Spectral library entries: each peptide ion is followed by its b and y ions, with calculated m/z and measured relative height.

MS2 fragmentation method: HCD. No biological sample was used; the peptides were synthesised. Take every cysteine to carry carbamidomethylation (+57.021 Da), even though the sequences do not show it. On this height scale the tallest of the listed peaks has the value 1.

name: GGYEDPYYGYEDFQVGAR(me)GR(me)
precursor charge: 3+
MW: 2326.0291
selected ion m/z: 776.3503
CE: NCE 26
peak_mz Height ion
903.43 1.000 y15²⁺
960.95 0.390 y16²⁺
691.84 0.180 y12²⁺
1025.47 0.160 y17²⁺
773.38 0.140 y13²⁺
854.91 0.080 y14²⁺
278.11 0.070 b3
522.18 0.070 b5
407.16 0.040 b4
945.36 0.030 b8
581.80 0.020 y10²⁺
663.33 0.020 y11²⁺
782.30 0.020 b7
459.77 0.010 y8²⁺
918.53 0.010 y8
1107.00 0.010 y18²⁺

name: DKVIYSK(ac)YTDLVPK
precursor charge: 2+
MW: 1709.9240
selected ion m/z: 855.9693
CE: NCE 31
peak_mz Height ion
244.17 1.000 y2
1255.66 0.390 y10
343.20 0.350 b3
244.13 0.270 b2
1368.74 0.250 y11
1092.59 0.180 y9
1467.81 0.170 y12
456.28 0.160 b4
147.11 0.100 y1
835.46 0.070 y7
343.23 0.050 y3
672.39 0.050 y6
876.48 0.050 b7
1005.56 0.050 y8
1039.55 0.040 b8
571.34 0.030 y5
520.28 0.020 b8²⁺
628.33 0.020 y10²⁺
706.38 0.020 b6
798.46 0.020 y13²⁺
1140.59 0.020 b9

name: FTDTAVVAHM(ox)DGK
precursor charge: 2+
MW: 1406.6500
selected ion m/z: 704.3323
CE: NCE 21
peak_mz Height ion
773.36 1.000 y7
674.29 0.800 y6
872.43 0.717 y8
1204.53 0.550 b11
635.30 0.517 b6
204.13 0.483 y2
603.26 0.367 y5
580.27 0.350 y11²⁺
943.47 0.350 y9
536.24 0.333 b5
630.80 0.250 y12²⁺
522.76 0.133 y10²⁺
465.20 0.117 b4
734.37 0.117 b7
942.47 0.117 b9
364.15 0.100 b3
1159.54 0.100 y11
249.12 0.083 b2

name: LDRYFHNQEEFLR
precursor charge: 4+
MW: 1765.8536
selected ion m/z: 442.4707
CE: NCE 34
peak_mz Height ion
435.27 1.000 y3
288.20 0.960 y2
175.12 0.800 y1
473.73 0.660 b7²⁺
537.76 0.420 b8²⁺
416.71 0.360 b6²⁺
564.31 0.240 y4
602.28 0.170 b9²⁺
832.41 0.130 b6
695.35 0.100 b5
218.14 0.090 y3²⁺
385.22 0.060 b3
946.45 0.060 b7
666.80 0.040 b10²⁺
548.28 0.030 b4
551.93 0.030 y12³⁺
693.36 0.030 y5
229.12 0.020 b2
407.20 0.020 y9³⁺
316.16 0.010 b7³⁺

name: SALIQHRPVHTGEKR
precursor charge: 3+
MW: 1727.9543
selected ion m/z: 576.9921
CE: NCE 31
peak_mz Height ion
672.87 1.000 y11²⁺
729.41 0.786 y12²⁺
608.84 0.571 y10²⁺
272.16 0.476 b3
785.95 0.357 y13²⁺
303.21 0.262 y2
159.08 0.190 b2
175.12 0.190 y1
540.31 0.190 y9²⁺
713.88 0.143 b13²⁺
590.33 0.119 y5
777.93 0.119 b14²⁺
385.24 0.095 b4
923.51 0.095 y8
462.26 0.071 y8²⁺
570.33 0.071 b10²⁺
364.20 0.048 y6²⁺
403.74 0.048 b7²⁺
489.28 0.048 y4
727.38 0.048 y6
806.46 0.048 b7
501.80 0.024 b9²⁺
650.36 0.024 b6

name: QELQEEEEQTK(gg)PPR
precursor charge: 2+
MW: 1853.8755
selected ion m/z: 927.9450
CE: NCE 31
peak_mz Height ion
369.22 1.000 y3
258.11 0.230 b2
1356.64 0.220 y10
371.19 0.200 b3
1098.55 0.200 y8
1227.60 0.200 y9
712.41 0.170 y5
969.51 0.160 y7
840.47 0.150 y6
611.36 0.140 y4
1484.70 0.090 y11
175.12 0.080 y1
272.17 0.060 y2
1597.78 0.050 y12
499.25 0.030 b4
628.29 0.020 b5
757.34 0.020 b6
799.39 0.020 y12²⁺
1015.42 0.020 b8
1244.53 0.020 b10
1486.67 0.020 b11
886.38 0.010 b7
1143.48 0.010 b9

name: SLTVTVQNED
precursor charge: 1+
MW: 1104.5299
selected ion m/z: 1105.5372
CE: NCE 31
peak_mz Height ion
302.17 1.000 b3
201.12 0.871 b2
502.29 0.463 b5
401.24 0.333 b4
377.13 0.315 y3
505.19 0.315 y4
263.09 0.130 y2
601.36 0.130 b6
972.50 0.093 b9
705.30 0.074 y6
843.46 0.056 b8

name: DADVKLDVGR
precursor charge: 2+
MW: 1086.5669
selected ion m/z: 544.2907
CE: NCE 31
peak_mz Height ion
302.10 1.000 b3
559.32 0.920 y5
687.41 0.880 y6
331.21 0.610 y3
393.75 0.560 y7²⁺
486.78 0.380 y9²⁺
451.26 0.370 y8²⁺
344.21 0.320 y6²⁺
446.24 0.300 y4
187.07 0.220 b2
757.37 0.180 b7
401.17 0.160 b4
786.48 0.160 y7
175.12 0.150 y1
901.51 0.130 y8
642.35 0.090 b6
232.14 0.060 y2
856.44 0.020 b8
913.46 0.020 b9
529.26 0.010 b5

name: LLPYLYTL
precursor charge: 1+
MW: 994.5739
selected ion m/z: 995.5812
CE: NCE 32
peak_mz Height ion
487.29 1.000 b4
769.41 0.630 y6
227.18 0.270 b2
600.38 0.270 b5
233.15 0.260 y2
324.23 0.250 b3
763.44 0.150 b6
396.21 0.110 y3
864.49 0.050 b7

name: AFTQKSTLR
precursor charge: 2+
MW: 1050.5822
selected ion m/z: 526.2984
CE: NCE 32
peak_mz Height ion
604.38 1.000 y5
417.25 0.930 y7²⁺
476.28 0.920 y4
833.48 0.860 y7
219.11 0.560 b2
732.44 0.500 y6
490.78 0.460 y8²⁺
175.12 0.240 y1
320.16 0.150 b3
389.25 0.140 y3
366.72 0.070 y6²⁺
302.69 0.050 y5²⁺
288.20 0.040 y2
663.35 0.040 b6
448.22 0.020 b4
764.39 0.020 b7
877.48 0.020 b8
980.55 0.020 y8